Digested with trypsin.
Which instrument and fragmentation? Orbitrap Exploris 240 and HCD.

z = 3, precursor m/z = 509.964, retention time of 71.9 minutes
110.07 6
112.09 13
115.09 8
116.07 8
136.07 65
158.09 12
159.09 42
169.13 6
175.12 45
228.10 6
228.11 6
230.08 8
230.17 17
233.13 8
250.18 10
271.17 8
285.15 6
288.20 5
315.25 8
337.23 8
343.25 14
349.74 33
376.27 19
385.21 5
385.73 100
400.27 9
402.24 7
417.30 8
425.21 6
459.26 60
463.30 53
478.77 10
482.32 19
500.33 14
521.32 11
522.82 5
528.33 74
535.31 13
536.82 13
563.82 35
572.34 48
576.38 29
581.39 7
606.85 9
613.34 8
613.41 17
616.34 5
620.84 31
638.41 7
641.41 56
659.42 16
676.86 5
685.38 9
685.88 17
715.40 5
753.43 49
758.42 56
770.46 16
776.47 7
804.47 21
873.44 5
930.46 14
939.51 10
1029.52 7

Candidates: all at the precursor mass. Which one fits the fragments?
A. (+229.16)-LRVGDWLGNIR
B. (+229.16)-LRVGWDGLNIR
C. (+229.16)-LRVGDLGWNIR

A; (+229.16)-LRVGDWLGNIR. The number of matched b and y ions is 15 for A, 10 for B and 11 for C.

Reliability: 0.99
Peak annotations:
175.12 → y1
288.20 → y2
402.24 → y3
459.26 → y4
572.34 → y5
758.42 → y6
873.44 → y7
930.46 → y8
1029.52 → y9
343.25 → b1
250.18 → b2²⁺
770.46 → b5
385.73 → b5²⁺
478.77 → b6²⁺
535.31 → b7²⁺
563.82 → b8²⁺
620.84 → b9²⁺
158.09 → y1-NH3
271.17 → y2-NH3
385.21 → y3-NH3
482.32 → b2-NH3
581.39 → b3-NH3
638.41 → b4-NH3
753.43 → b5-NH3
939.51 → b6-NH3
315.25 → a1
285.15 → internal LGN
112.09 → imm. R-NH3
159.09 → imm. W
230.17 → cleaved tag